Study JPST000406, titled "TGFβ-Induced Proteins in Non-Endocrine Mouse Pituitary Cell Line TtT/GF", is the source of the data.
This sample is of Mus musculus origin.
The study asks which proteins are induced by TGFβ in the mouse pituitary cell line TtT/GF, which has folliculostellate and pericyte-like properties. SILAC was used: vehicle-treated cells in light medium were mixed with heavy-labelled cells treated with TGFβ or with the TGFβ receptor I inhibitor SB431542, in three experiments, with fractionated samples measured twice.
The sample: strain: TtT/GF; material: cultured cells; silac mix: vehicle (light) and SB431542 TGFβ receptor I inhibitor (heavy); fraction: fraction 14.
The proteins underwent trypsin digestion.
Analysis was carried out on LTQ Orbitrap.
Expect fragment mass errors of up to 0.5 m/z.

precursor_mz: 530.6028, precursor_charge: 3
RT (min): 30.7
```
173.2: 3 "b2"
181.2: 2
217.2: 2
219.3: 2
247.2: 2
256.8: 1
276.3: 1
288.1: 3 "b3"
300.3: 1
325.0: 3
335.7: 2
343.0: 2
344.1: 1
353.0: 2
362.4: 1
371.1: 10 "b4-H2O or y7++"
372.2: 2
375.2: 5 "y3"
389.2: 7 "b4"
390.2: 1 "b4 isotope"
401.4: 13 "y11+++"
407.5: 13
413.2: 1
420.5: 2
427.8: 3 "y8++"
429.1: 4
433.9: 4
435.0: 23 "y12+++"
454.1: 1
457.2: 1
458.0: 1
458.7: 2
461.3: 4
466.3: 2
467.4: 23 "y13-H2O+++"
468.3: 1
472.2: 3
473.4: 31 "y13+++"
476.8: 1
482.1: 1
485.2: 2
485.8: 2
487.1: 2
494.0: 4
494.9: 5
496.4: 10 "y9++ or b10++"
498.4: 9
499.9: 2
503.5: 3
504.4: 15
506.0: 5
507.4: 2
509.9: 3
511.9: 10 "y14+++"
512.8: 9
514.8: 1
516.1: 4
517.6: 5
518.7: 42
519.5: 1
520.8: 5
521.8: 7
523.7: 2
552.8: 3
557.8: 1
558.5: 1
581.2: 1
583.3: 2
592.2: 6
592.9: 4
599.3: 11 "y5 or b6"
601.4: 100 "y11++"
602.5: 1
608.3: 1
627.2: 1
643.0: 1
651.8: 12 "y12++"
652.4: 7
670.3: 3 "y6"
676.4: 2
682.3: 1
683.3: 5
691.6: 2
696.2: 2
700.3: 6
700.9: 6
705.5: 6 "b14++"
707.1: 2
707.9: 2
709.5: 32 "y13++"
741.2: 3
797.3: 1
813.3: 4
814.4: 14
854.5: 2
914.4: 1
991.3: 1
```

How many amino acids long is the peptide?
A total of 15 residues.

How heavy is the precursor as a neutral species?
By the relation M = (m/z − 1.00728) × 3, M is 1588.787 Da.

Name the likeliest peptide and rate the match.
GDDTPLHLAASHGHR[Label:13C(6)] (prob. 99%)

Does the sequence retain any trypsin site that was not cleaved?
No missed cleavages.

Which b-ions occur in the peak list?
b2, b3, b4 and b14.

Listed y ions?
y3, y6, y8, y11, y12, y13 and y14.